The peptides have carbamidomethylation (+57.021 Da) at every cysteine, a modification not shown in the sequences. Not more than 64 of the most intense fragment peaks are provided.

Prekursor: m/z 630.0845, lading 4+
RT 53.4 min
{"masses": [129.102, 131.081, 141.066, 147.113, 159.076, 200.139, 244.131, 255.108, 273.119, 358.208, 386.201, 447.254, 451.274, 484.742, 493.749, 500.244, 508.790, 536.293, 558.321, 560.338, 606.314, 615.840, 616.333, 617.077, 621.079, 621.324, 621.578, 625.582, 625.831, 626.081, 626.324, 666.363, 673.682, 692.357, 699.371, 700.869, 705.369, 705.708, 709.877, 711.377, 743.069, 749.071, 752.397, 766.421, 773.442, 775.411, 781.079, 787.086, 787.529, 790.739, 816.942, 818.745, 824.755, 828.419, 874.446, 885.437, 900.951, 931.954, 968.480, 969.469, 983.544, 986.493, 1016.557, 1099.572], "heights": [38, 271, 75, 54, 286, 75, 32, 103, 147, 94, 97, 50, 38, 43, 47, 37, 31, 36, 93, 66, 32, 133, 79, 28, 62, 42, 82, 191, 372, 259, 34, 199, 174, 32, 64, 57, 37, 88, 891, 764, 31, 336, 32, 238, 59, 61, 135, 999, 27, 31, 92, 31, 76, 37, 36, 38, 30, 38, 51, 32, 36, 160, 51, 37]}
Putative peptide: GTNILRDDTLSTDVDKNVLNSVK
ID confidence: very strong, 99%
PTMs: none | Chemical formula: C105H181N31O40 | Calculated mass: 2516.3082 Da | Precursor mass error: +0.3 ppm | Share of listed intensity explained: 85% | Bonds covered: 18 of 22 | Protein: Pre-mRNA-splicing factor cwf10 (cwf10, O94316) | Position in protein: 755-777 | Species: Schizosaccharomyces pombe | Neutral mass: 2516.309 Da
Explained peaks: [(147.113, "y1"), (447.254, "y4"), (560.338, "y5"), (773.442, "y7"), (451.274, "y8²⁺"), (1016.557, "y9"), (508.790, "y9²⁺"), (558.321, "y10²⁺"), (615.840, "y11²⁺"), (666.363, "y12²⁺"), (709.877, "y13²⁺"), (766.421, "y14²⁺"), (816.942, "y15²⁺"), (874.446, "y16²⁺"), (931.954, "y17²⁺"), (673.682, "y18³⁺"), (711.377, "y19³⁺"), (749.071, "y20³⁺"), (787.086, "y21³⁺"), (159.076, "b2"), (273.119, "b3"), (386.201, "b4"), (885.437, "b8"), (986.493, "b9"), (493.749, "b9²⁺"), (1099.572, "b10"), (129.102, "y1-H2O"), (700.869, "y13-H2O²⁺"), (141.066, "b2-H2O"), (255.108, "b3-H2O"), (752.397, "b7-H2O"), (968.480, "b9-H2O"), (969.469, "b9-NH3"), (484.742, "b9-H2O²⁺"), (131.081, "a2"), (358.208, "a4"), (625.582, "parent-H2O⁴⁺"), (625.831, "parent-NH3⁴⁺"), (244.131, "int DK"), (500.244, "int LRDD"), (626.081, "parent-NH3⁴⁺ iso1")]

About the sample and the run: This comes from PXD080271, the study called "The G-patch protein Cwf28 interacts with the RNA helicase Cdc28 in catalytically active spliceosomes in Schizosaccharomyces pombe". Sample: Schizosaccharomyces pombe. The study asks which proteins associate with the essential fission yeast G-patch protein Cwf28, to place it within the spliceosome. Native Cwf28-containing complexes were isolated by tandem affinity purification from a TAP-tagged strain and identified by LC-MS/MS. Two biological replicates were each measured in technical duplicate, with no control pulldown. Sample details: strain: h- cwf28-TAP::KanMX4; genotype: Cwf28 C-terminally TAP-tagged; material: tandem affinity purification eluate from cells; treatment: bait: Cwf28-TAP; medium: YE + 5S, 32 °C; extract: tandem affinity purification, tryptic digest. Proteins were subjected to digestion with trypsin. Spectra from LTQ Orbitrap Elite, fragmentation method HCD.